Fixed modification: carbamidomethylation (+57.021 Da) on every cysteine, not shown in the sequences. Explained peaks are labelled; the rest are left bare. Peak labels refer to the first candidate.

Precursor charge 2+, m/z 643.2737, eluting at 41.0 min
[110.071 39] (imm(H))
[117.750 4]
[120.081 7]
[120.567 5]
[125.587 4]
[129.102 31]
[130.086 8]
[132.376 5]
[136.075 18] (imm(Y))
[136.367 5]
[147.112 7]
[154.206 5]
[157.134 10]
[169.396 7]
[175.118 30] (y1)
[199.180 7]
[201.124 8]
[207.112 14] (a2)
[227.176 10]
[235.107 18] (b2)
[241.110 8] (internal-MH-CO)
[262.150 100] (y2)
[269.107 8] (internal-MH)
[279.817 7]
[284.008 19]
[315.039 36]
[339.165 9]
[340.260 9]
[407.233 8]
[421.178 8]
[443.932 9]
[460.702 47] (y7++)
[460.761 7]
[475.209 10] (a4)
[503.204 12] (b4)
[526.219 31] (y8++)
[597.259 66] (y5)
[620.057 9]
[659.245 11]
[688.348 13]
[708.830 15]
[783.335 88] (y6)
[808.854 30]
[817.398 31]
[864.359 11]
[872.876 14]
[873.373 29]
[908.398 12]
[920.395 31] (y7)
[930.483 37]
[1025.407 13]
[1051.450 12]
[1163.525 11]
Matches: {"YAMHWGYDSR": "99%"}
Calculated mass: 1284.5346 Da | Backbone bonds with an ion: 6 of 9 | Protein: Guanine nucleotide-binding protein subunit beta-4 (GNB4, Q9HAV0) | Position in protein: 59-68 | Organism: Homo sapiens | Precursor neutral mass: 1284.533 Da

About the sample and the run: Species of origin: Homo sapiens. MS2 fragmentation method: HCD.